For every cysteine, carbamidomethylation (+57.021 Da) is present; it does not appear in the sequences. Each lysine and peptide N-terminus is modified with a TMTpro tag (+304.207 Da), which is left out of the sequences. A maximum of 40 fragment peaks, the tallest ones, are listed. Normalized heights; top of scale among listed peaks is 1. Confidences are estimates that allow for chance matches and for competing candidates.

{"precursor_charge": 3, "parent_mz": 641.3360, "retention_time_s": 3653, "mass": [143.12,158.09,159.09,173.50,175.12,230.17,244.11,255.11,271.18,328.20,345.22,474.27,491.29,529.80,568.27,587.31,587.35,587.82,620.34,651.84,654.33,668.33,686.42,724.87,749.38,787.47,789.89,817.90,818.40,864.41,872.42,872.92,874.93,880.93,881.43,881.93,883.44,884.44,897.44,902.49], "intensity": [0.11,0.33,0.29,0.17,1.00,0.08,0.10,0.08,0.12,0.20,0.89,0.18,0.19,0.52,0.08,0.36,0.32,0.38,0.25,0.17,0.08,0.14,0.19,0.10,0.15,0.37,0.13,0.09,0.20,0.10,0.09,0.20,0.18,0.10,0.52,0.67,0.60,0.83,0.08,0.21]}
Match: WEEDRDTVIEGLR
Confidence: 99%
PTMs: only the fixed ones
Monoisotopic mass: 1920.9866 Da
Bond coverage: 12 of 12
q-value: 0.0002
Precursor neutral mass: 1920.986 Da
Residues whose order the peaks leave open: none
Peak annotations:
158.09: y1-NH3+
159.09: imm. W
175.12: y1+
271.18: y2-NH3+
328.20: y3-NH3+
345.22: y3+
474.27: y4+
491.29: b1+
529.80: y9++
568.27: b6++
587.31: y10++
587.35: y5+
587.82: y10++ isotope
620.34: b2+
651.84: y11++
668.33: b8++
686.42: y6+
724.87: b9++
749.38: b3+
787.47: y7+
817.90: b11++
864.41: b4+
902.49: y8+

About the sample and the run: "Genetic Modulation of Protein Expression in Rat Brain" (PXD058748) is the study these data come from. Sample organism: Rattus norvegicus. Conditions of this sample: material: whole brain. Proteins were digested with trypsin. The spectra come from Orbitrap Fusion, and fragmentation was by HCD.